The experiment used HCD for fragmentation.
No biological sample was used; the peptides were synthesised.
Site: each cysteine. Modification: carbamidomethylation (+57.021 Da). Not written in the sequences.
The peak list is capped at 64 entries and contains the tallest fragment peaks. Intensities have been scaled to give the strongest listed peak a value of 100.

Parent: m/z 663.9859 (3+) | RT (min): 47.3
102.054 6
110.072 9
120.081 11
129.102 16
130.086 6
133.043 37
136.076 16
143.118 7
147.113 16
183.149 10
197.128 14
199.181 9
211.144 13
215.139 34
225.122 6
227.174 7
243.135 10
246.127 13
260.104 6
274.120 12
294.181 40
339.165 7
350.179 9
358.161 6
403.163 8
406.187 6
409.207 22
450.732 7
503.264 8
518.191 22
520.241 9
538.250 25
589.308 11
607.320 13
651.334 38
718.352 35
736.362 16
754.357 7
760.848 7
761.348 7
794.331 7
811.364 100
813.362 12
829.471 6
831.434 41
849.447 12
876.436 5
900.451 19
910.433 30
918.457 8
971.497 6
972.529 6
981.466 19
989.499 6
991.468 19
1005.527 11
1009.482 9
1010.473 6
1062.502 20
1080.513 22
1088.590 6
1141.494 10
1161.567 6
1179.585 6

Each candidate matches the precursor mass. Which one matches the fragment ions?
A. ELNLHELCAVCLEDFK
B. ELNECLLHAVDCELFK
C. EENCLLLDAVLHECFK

A.

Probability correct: 99%
Assigned peaks:
* 102.05 = a1
* 110.07 = imm H
* 120.08 = imm F
* 129.10 = y1-18
* 130.09 = y1-17
* 133.04 = imm C(cam)
* 147.11 = y1
* 215.14 = a2
* 225.12 = b2-18
* 243.14 = b2
* 246.13 = LC-28 internal
* 260.10 = VC internal
* 274.12 = LC internal
* 294.18 = y2
* 339.17 = b3-18
* 358.16 = LED internal
* 403.16 = ELC internal
* 406.19 = y6^2
* 409.21 = y3
* 518.19 = CLED internal
* 520.24 = y4-18
* 538.25 = y4
* 589.31 = b5-18
* 607.32 = b5
* 651.33 = y5
* 718.35 = b6-18
* 736.36 = b6
* 760.85 = y12^2
* 761.35 = y12^2 isotope
* 794.33 = y6-17
* 811.36 = y6
* 831.43 = b7-18
* 849.45 = b7
* 910.43 = y7
* 981.47 = y8
* 991.47 = b8-18
* 1009.48 = b8
* 1062.50 = b9-18
* 1080.51 = b9
* 1141.49 = y9
* 1161.57 = b10-18
* 1179.59 = b10